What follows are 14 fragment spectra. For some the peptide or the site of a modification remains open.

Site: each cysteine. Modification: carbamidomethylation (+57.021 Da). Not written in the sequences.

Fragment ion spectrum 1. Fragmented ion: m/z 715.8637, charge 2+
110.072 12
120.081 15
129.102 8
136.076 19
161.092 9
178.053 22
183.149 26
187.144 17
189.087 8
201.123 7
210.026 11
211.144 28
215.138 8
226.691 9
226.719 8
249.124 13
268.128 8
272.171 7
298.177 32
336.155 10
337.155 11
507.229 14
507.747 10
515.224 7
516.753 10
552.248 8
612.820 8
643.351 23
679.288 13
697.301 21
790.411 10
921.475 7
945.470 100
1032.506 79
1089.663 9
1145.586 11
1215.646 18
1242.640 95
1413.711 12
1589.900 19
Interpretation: STPLSPVEIECAK
ID confidence: probable, 90%
Backbone bonds with an ion: 5 of 12 | Precursor neutral mass: 1429.713 Da | Peptide ends: one end was not made by the enzyme
Fragment ions: {"y1-H2O": 129.10, "a2": 161.09, "int. PL-CO": 183.15, "b2": 189.09, "y2-NH3": 201.12, "int. PL": 211.14, "b3-H2O": 268.13, "int. PLS": 298.18, "y4": 507.23, "y9-H2O++": 507.75, "y9++": 516.75, "y11-H2O++": 612.82, "y8": 945.47, "y9": 1032.51, "y10": 1145.59, "y11": 1242.64}

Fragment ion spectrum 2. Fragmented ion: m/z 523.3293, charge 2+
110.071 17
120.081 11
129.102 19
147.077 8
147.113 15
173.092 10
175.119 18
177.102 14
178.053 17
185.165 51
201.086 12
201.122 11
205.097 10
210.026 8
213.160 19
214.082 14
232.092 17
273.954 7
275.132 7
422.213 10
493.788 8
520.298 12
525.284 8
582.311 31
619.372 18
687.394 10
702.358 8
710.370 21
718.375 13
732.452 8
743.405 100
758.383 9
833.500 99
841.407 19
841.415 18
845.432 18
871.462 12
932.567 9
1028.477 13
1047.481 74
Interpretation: IVTIVHHVK
ID confidence: confident, 99%
Backbone bonds with an ion: 6 of 8 | Protein: Thyroid hormone receptor-associated protein 3 (THRAP3, Q9Y2W1) | Precursor neutral mass: 1044.644 Da | Peptide ends: one end was not made by the enzyme
Fragment ions: {"H immonium": 110.07, "y1-H2O": 129.10, "y1": 147.11, "a2": 185.17, "b2": 213.16, "y4": 520.30, "y5": 619.37, "y6": 732.45, "y7": 833.50, "y8": 932.57}

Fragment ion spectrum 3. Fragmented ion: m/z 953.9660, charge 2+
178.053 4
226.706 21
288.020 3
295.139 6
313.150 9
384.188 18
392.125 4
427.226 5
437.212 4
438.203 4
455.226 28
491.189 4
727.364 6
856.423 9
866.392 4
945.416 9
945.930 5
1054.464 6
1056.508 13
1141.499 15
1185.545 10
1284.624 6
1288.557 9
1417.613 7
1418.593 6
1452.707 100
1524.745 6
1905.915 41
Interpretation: PSQAAPAVEAEGPGSSQAPR
ID confidence: probable, 90%
Backbone bonds with an ion: 7 of 19 | Protein: Alpha-taxilin (TXLNA, P40222) | Precursor neutral mass: 1905.917 Da
Fragment ions: {"b3-H2O": 295.14, "b3": 313.15, "b4": 384.19, "a5": 427.23, "b5-H2O": 437.21, "b5-NH3": 438.20, "b5": 455.23, "y9": 856.42, "y11": 1056.51, "y12": 1185.55, "y13": 1284.62, "y15": 1452.71}

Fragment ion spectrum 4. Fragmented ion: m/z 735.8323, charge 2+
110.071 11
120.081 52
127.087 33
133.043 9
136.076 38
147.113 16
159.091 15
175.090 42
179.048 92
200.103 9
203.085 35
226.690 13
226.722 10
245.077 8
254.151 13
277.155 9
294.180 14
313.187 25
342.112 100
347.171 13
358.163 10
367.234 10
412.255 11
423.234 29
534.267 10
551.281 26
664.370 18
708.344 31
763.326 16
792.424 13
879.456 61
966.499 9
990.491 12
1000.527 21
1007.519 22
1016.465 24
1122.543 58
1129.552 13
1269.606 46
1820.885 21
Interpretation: AFQAEESPGVIYC
ID confidence: probable, 90%
Backbone bonds with an ion: 5 of 12 | Protein: Ubiquitin carboxyl-terminal hydrolase 20 (USP20, Q9Y2K6) | Precursor neutral mass: 1469.650 Da | Peptide ends: one end was not made by the enzyme
Fragment ions: {"F immonium": 120.08, "C(cam) immonium": 133.04, "Y immonium": 136.08, "y1": 179.05, "int. PGV": 254.15, "y2": 342.11, "b3": 347.17, "int. PGVI": 367.23, "y6": 708.34, "b7": 763.33, "b10": 1016.47, "b11": 1129.55}

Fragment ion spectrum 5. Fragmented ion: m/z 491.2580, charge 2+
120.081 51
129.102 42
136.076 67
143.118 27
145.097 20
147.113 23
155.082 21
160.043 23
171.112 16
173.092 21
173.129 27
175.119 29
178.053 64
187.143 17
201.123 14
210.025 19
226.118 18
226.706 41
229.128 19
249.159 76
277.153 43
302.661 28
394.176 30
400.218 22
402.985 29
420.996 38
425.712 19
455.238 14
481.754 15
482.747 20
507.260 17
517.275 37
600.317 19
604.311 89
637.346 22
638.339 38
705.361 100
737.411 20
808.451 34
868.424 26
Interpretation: IYTPISCK
ID confidence: confident, 99%
Backbone bonds with an ion: 6 of 7 | Protein: Ubiquitin carboxyl-terminal hydrolase 7 (USP7, Q93009) | Precursor neutral mass: 980.501 Da | Peptide ends: one end was not made by the enzyme
Fragment ions: {"y1-H2O": 129.10, "Y immonium": 136.08, "y1": 147.11, "int. IS-CO": 173.13, "int. IS": 201.12, "a2": 249.16, "b2": 277.15, "y5++": 302.66, "y3": 394.18, "y7-H2O++": 425.71, "prec-NH3++": 482.75, "y4": 507.26, "y5": 604.31, "y6": 705.36, "y7": 868.42}

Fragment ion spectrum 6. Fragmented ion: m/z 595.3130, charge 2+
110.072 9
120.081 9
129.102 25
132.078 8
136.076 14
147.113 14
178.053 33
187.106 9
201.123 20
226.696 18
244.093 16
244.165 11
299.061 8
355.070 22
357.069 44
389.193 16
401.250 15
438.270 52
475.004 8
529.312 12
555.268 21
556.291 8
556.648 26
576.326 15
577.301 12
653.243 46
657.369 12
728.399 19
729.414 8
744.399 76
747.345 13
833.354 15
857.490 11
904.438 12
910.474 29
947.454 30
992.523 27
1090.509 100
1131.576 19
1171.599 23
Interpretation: GTSSLSQQTPR(me2)
ID confidence: possible, 40%
Precursor neutral mass: 1188.611 Da
Fragment ions: {"y3": 401.25, "y4": 529.31, "y5": 657.37, "y6": 744.40, "y7": 857.49}

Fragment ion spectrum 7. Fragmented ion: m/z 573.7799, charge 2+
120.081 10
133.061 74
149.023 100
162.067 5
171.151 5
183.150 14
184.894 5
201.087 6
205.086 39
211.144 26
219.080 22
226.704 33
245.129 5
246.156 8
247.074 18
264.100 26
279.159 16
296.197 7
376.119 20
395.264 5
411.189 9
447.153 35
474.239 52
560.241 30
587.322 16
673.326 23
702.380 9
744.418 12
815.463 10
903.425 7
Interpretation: DMEALLPLMN
ID confidence: confident, 99%
Backbone bonds with an ion: 7 of 9 | Protein: PAT complex subunit CCDC47 (CCDC47, Q96A33) | Precursor neutral mass: 1145.545 Da | Peptide ends: one end was not made by the enzyme
Fragment ions: {"y1": 133.06, "int. LP-CO": 183.15, "int. EA": 201.09, "int. LP": 211.14, "a2": 219.08, "b2": 247.07, "y2": 264.10, "b3": 376.12, "int. ALLP": 395.26, "b4": 447.15, "y4": 474.24, "b5": 560.24, "y5": 587.32, "b6": 673.33}

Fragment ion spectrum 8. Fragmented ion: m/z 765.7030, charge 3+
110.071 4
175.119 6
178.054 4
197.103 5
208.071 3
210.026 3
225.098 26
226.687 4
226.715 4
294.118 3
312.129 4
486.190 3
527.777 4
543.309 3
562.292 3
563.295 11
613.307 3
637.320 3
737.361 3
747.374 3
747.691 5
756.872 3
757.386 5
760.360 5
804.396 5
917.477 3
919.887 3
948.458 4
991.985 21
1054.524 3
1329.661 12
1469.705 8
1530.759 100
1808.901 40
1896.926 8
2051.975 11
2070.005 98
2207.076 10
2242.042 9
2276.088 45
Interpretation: SHSSSPQSVLWNRPQPSEDR via the M+1 peak
ID confidence: probable, 90%
Backbone bonds with an ion: 6 of 19 | Protein: Phosphatidylinositol-3,5-bisphosphate 3-phosphatase MTMR14 (MTMR14, Q8NCE2) | Precursor neutral mass: 2294.087 Da (M+1 peak)
Fragment ions: {"H immonium": 110.07, "y1": 175.12, "a2": 197.10, "b2": 225.10, "b3-H2O": 294.12, "b3": 312.13, "b5": 486.19, "y16++": 948.46, "y17++": 991.99, "y15": 1808.90, "y18-H2O": 2051.98, "y18": 2070.01, "y19": 2207.08}

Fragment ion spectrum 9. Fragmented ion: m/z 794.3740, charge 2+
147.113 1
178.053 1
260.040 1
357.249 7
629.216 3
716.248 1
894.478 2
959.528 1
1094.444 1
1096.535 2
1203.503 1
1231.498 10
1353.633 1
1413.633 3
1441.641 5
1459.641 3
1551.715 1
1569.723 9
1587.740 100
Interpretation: FSEQDSPPPSHPLK + a sodium ion in place of a proton (+21.982 Da) (site open)
ID confidence: probable, 90%
Protein: Ubiquitin carboxyl-terminal hydrolase 20 (USP20, Q9Y2K6) | Precursor neutral mass: 1586.733 Da
Fragment ions: {"y1": 147.11, "y3": 357.25, "b5": 629.22, "b6": 716.25, "y9": 959.53, "b10": 1094.44, "y10": 1096.54, "a11": 1203.50, "b11": 1231.50, "y12": 1353.63, "a13": 1413.63, "b13": 1441.64, "prec": 1587.74}

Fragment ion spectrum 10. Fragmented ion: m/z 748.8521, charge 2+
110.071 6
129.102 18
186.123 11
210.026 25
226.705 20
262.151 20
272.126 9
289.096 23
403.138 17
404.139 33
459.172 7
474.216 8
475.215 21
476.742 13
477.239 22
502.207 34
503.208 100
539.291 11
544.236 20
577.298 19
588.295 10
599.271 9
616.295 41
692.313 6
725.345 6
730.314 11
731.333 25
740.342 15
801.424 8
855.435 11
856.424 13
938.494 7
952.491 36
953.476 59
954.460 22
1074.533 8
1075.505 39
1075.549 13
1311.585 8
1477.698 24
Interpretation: GKDNEPPGPIDN(deam)SR
ID confidence: possible, 60%
Precursor neutral mass: 1495.690 Da
Fragment ions: {"b2": 186.12, "y2": 262.15, "y9++": 477.24, "b5": 544.24, "int. PPGPID": 577.30, "prec-NH3++": 740.34, "y8": 856.42, "y9": 953.48, "y12": 1311.59}

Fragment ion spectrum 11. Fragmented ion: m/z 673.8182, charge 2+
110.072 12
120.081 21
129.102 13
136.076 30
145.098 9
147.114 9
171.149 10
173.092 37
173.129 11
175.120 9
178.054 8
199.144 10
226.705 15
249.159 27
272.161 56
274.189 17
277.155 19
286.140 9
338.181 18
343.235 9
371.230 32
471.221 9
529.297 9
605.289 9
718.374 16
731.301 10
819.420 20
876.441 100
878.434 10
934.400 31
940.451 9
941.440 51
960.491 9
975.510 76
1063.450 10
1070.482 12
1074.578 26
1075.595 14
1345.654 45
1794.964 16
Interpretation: YLEPLYN(deam)DYR
ID confidence: probable, 95%
Backbone bonds with an ion: 5 of 9 | Protein: Pre-mRNA-splicing factor 38A (PRPF38A, Q8NAV1) | Precursor neutral mass: 1345.622 Da
Fragment ions: {"Y immonium": 136.08, "y1": 175.12, "a2": 249.16, "b2": 277.16, "y2": 338.18, "y7++": 471.22, "y5": 731.30, "y7": 941.44, "y8": 1070.48}

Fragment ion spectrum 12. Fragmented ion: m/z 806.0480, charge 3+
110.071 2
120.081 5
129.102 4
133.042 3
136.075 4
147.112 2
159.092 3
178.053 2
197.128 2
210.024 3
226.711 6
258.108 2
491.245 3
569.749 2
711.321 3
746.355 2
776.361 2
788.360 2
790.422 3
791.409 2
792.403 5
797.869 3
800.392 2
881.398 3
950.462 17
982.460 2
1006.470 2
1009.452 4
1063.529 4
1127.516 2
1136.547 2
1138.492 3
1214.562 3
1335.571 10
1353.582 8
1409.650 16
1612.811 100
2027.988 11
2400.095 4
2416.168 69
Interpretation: CNNLHELQENTICSLVESQK
ID confidence: probable, 90%
Backbone bonds with an ion: 9 of 19 | Protein: Kinesin-like protein KIF11 (KIF11, P52732) | Precursor neutral mass: 2415.122 Da | Peptide ends: one end was not made by the enzyme
Fragment ions: {"H immonium": 110.07, "y1-H2O": 129.10, "a1": 133.04, "y1": 147.11, "y4": 491.25, "b9++": 569.75, "y7": 790.42, "b7": 881.40, "y8": 950.46, "b8": 1009.45, "y9": 1063.53, "b9": 1138.49, "b11-H2O": 1335.57, "b11": 1353.58, "y17": 2027.99}

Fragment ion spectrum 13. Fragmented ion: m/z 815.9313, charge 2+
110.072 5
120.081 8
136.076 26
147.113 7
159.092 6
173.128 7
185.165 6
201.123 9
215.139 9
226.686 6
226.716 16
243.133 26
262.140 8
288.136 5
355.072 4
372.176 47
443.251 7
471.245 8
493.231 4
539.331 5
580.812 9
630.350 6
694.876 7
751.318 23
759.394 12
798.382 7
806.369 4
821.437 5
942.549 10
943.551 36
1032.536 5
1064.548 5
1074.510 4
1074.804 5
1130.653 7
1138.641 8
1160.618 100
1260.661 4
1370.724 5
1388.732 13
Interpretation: IEEVPELPLVVEDK plus a sodium ion in place of a proton (+21.982 Da), site not determined
ID confidence: probable, 90%
Protein: Large ribosomal subunit protein uL4 (RPL4, P36578) | Precursor neutral mass: 1629.848 Da
Fragment ions: {"y1": 147.11, "a2": 215.14, "b2": 243.13, "y2": 262.14, "b3": 372.18, "a4": 443.25, "b4": 471.25, "y10++": 580.81, "y11++": 630.35, "y12++": 694.88, "y13++": 759.39, "y7": 821.44, "y10": 1160.62, "y12-H2O": 1370.72, "y12": 1388.73}

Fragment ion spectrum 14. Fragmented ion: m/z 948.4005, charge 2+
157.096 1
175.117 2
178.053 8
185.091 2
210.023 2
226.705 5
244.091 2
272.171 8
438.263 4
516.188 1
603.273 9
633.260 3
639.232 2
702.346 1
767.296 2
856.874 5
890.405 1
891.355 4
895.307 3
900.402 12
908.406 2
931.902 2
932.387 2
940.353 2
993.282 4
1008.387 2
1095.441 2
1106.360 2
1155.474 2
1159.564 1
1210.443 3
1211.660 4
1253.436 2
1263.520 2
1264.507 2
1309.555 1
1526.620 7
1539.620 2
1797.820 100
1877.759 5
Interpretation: ENLNDVDYDDVPSEDR via the M+1 peak
ID confidence: probable, 85%
Backbone bonds with an ion: 7 of 15 | Protein: Rho GTPase-activating protein SYDE2 (SYDE2, Q5VT97) | Precursor neutral mass: 1894.786 Da (M+1 peak)
Fragment ions: {"y1": 175.12, "b2": 244.09, "y5": 603.27, "y6": 702.35, "y8": 932.39, "y9": 1095.44, "y11": 1309.56}

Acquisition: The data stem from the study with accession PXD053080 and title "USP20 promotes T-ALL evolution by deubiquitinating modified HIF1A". In terms of species, the sample is from Homo sapiens. The proteins were cleaved with trypsin. Note that the instrument was Orbitrap Exploris 480. Peaks come from MaxQuant's processed lists, in which most multiply charged fragments are given as 1+.